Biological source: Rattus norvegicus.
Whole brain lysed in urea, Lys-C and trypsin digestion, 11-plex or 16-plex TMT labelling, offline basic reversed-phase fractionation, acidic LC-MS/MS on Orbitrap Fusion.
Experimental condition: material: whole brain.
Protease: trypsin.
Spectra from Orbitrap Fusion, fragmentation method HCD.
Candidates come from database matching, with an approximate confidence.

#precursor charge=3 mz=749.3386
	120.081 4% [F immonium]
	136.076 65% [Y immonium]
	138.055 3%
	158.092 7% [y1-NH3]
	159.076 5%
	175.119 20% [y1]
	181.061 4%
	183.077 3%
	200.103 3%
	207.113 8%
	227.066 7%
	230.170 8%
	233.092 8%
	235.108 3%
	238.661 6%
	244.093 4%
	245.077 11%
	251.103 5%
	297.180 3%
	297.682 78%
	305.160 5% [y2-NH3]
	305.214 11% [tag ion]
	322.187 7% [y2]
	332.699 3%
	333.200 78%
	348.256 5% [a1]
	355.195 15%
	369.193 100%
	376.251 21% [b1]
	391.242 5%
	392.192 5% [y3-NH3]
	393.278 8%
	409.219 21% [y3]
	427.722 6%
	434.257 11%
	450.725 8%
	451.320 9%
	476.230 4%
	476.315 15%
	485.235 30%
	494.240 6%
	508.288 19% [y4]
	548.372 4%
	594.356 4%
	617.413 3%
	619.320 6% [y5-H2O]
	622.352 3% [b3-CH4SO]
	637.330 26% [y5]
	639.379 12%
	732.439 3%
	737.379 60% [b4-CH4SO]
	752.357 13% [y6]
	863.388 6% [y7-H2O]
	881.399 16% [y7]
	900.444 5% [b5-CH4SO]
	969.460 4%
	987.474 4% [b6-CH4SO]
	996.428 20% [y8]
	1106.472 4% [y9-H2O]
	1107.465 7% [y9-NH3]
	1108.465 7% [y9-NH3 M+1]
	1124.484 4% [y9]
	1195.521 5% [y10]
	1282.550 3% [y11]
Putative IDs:
#1 [+304.2071]-AM[+15.9949]YDYSAQDEDEVSFR (probable)
Modified residues: a TMTpro tag on the N-terminus and oxidation on M2 | Precursor mass error: +6.0 ppm | Intensity explained: 44% | Cleavages seen: 12 of 15 | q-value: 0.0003 | Species: Rattus norvegicus | Precursor neutral mass: 2244.994 Da | Stretches of unproven order: M2-Y5